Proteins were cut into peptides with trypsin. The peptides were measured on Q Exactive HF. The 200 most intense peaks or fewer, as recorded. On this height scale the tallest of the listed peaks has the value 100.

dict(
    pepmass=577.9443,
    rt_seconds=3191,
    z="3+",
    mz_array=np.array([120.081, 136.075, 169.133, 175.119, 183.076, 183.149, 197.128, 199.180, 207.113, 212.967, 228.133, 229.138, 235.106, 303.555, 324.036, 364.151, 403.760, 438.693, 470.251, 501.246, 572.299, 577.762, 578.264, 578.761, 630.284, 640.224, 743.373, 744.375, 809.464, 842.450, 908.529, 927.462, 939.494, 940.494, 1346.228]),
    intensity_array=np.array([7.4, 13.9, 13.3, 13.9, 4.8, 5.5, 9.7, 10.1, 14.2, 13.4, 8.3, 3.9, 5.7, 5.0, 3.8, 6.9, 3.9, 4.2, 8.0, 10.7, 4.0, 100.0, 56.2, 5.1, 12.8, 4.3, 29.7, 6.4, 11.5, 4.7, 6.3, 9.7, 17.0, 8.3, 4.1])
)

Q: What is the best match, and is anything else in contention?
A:
  AYEAQTEPVLEYYR | 99%

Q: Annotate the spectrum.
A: y1 175.119 | y3 501.246 | y4 630.284 | y5 743.373 | y6 842.450 | y7 939.494 | y7^2 470.251 | b2 235.106 | b3 364.151 | a2 207.113 | internal-PV-28 169.133 | internal-PV 197.128 | imm Y 136.075 | y5 iso1 744.375 | y7 iso1 940.494

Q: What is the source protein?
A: GTP:AMP phosphotransferase AK3, mitochondrial (AK3, P08760), residues 175 to 188.